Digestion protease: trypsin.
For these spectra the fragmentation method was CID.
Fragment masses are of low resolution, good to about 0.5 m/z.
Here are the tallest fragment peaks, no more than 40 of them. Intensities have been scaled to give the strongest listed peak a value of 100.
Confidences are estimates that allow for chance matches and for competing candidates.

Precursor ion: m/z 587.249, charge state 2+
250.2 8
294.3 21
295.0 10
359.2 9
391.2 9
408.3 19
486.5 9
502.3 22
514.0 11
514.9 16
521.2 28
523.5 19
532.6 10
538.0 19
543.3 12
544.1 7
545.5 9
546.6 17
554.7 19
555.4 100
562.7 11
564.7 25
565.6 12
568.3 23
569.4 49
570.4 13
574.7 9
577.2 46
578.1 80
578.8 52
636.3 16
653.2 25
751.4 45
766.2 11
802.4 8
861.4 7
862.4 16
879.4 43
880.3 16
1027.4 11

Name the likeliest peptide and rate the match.
1. M(+15.99)M(+15.99)QDDLNFK - very high, 99%

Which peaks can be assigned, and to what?
mz,ion
294.3,y2 +FK
408.3,y3 +N
636.3,y5 +DL
751.4,y6 +D
879.4,y7 +Q
514.0,y8++ +M(+15.99)
295.0,b2 +M(+15.99)M(+15.99)
653.2,b5 +QDD
766.2,b6 +L
880.3,b7 +N
1027.4,b8 +F
391.2,y3-NH3
861.4,y7-H2O
521.2,b4-NH3
578.1,p-H2O++

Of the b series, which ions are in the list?
b2, b5, b6, b7 and b8.

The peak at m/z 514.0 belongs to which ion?
It is y8++ at m/z 514.0: the last 8 residues (MQDDLNFK), charge 2+.

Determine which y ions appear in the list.
y2, y3, y5, y6, y7 and y8.

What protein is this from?
Intraflagellar transport protein 74 homolog (IFT74, Q96LB3), residues 420 to 428.